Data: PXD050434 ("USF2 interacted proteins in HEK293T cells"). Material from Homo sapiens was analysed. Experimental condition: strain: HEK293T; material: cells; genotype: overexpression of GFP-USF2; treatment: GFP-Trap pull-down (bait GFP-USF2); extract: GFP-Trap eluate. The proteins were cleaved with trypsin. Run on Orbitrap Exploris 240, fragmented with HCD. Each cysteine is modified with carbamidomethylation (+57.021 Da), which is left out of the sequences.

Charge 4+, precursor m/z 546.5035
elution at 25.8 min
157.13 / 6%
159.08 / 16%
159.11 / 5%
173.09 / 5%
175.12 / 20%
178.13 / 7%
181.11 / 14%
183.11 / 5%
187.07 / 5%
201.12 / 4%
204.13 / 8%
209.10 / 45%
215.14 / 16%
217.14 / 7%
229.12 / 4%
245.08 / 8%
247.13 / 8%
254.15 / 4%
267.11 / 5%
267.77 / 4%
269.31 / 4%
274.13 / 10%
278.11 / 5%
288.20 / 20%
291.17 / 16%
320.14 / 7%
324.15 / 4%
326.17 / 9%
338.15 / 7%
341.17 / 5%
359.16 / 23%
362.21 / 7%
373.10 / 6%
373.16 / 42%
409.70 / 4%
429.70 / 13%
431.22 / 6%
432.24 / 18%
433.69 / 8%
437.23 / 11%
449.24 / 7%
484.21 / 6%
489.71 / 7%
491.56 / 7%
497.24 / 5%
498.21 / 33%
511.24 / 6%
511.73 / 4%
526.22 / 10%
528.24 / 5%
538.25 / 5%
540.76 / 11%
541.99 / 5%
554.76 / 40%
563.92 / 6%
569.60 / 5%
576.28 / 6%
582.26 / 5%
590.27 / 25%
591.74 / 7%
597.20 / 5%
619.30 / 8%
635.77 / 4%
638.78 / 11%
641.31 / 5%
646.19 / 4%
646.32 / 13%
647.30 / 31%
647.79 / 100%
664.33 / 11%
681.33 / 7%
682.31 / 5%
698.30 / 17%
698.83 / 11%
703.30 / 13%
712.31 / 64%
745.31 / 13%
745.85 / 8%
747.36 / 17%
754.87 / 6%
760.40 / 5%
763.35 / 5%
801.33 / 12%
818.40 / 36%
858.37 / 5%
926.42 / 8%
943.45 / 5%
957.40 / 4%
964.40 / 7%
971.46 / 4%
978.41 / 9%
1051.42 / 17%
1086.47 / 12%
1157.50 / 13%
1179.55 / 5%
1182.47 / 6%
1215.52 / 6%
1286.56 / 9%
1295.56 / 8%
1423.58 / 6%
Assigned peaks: 204.13 (y2); 291.17 (y3); 362.21 (y4); 449.24 (y5); 647.30 (y7); 324.15 (y7(2+)); 760.40 (y8); 538.25 (y11(2+)); 209.10 (b2); 338.15 (b3); 433.69 (b7(2+)); 498.21 (b8(2+)); 554.76 (b9(2+)); 1179.55 (b10); 590.27 (b10(2+)); 647.79 (b11(2+)); 712.31 (b12(2+)); 173.09 (y4-NH3(2+)); 431.22 (y5-H2O); 528.24 (y6-H2O); 320.14 (b3-H2O); 638.78 (b11-H2O(2+)); 703.30 (b12-H2O(2+)); 181.11 (a2); 541.99 (p-H2O(4+)); 159.08 (int SA); 187.07 (int AD); 215.14 (int IT); 245.08 (int DE)
Plausible peptides:
  HAEQERDELADEITN[Ammonia-loss]SASGK | 70%
  something else | 30%
Neutral mass: 2181.985 Da